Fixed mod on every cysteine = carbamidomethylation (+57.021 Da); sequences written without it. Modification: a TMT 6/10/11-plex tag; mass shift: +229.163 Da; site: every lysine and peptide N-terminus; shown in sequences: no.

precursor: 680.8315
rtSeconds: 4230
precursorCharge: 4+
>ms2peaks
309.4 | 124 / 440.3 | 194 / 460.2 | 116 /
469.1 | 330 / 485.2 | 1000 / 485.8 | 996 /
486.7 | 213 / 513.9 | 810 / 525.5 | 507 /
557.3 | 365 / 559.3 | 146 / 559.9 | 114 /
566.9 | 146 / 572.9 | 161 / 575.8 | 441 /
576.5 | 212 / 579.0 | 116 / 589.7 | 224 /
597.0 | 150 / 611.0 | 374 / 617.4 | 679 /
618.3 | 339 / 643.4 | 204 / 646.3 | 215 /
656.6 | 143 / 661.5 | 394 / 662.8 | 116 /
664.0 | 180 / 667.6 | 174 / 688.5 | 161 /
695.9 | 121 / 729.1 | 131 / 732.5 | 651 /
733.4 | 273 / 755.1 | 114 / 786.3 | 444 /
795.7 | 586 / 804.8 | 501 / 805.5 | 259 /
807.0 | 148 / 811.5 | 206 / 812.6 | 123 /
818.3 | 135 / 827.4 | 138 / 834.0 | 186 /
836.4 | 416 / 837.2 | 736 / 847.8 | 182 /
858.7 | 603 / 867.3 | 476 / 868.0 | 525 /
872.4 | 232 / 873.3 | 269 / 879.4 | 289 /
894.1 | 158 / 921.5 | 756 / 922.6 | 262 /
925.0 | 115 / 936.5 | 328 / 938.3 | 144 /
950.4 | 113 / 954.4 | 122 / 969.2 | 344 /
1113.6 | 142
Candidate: NVMSAFGLTDDQVSGPPSAPTEDR - 0.99
Molecular formula: C112[13C]4H183N30[15N]O42S
Precursor error: +0.2 ppm
Share of listed intensity explained: 43%
Backbone bonds with an ion: 13 of 23
Protein match: TFG protein (Tfg, Q9Z1A1)
Organism: Mus musculus
Order not fixed by the main ion series: N1-S4, D10-Q12, P17-S18, P20-R24
Annotated peaks:
  309.4 y5^2+
  513.9 y10^2+
  557.3 y11^2+ or b3-NH3
  617.4 y5
  618.3 y5 M+1
  643.4 b4-H2O
  661.5 b4
  688.5 y6
  732.5 b5
  733.4 b5 M+1
  755.1 b12^2+
  786.3 y15^2+
  795.7 b13-H2O^2+
  804.8 b13^2+
  836.4 y16^2+
  847.8 b14^2+
  872.4 y8
  879.4 b6
  921.5 y18^2+
  925.0 b16^2+
  936.5 b7
  969.2 y9
  1113.6 y11

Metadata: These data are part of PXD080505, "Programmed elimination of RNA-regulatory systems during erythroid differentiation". The study covers Homo sapiens and Mus musculus. The sample: material: sorted blood reticulocytes; method: TMT multiplexed, SPS-MS3 with FAIMS; fraction: BPRP fraction 08. Digestion of the proteins employed trypsin. The data were collected using CID fragmentation. The fragment scans are low resolution (about ±0.5 m/z).